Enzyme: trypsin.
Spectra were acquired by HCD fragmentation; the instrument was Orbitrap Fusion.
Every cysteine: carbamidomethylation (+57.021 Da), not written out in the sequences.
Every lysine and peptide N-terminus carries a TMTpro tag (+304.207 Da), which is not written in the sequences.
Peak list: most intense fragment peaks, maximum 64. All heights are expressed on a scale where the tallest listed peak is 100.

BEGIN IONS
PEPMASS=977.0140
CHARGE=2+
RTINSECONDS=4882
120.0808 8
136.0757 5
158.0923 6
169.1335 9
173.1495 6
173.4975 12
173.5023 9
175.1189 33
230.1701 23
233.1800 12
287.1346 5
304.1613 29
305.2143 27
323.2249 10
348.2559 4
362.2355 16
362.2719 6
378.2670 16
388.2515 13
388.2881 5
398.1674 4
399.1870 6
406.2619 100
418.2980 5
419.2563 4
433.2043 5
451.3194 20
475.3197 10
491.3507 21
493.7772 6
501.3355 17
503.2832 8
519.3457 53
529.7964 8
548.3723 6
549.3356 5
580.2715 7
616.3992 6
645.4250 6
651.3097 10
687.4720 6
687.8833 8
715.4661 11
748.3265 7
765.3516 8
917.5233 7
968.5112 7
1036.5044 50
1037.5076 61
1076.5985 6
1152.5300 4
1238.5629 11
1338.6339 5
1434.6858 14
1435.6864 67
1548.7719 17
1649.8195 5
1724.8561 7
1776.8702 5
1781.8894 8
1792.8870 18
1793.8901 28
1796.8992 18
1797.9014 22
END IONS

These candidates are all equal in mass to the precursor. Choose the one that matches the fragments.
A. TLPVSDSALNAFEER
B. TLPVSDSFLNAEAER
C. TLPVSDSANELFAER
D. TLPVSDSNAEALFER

Candidate A. Matches (b and y ions) = 14 for A, 10 for B, 10 for C and 10 for D.

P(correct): 99%
Fragment assignments: 120.0808 is immonium F | 158.0923 is y1-NH3 | 175.1189 is y1 | 287.1346 is y2-NH3 | 304.1613 is y2 | 305.2143 is cleaved tag | 378.2670 is a1 | 399.1870 is internal-PVSD | 406.2619 is b1 | 433.2043 is y3 | 491.3507 is a2 | 501.3355 is b2-H2O | 519.3457 is b2 | 580.2715 is y4 | 616.3992 is b3 | 651.3097 is y5 | 687.4720 is a4 | 715.4661 is b4 | 748.3265 is y6-NH3 | 765.3516 is y6 | 917.5233 is b6 | 968.5112 is parent-NH3++ | 1036.5044 is y9 | 1037.5076 is y9 isotope | 1238.5629 is y11 | 1434.6858 is y13